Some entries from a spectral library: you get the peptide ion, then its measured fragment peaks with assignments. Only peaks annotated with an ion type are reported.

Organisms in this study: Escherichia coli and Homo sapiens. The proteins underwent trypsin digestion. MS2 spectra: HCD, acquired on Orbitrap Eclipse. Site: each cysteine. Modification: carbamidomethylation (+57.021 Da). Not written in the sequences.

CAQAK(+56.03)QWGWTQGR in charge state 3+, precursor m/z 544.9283
133.043		177 (a1)
159.092		834 (imm. W)
175.119		684 (y1)
232.075		157 (b2)
360.134		269 (b3)
431.171		274 (b4)
461.247		570 (y4)
615.290		174 (b5)
647.325		406 (y5)
704.347		999 (y6)
890.425		466 (y7)
Assignment confidence: 0.90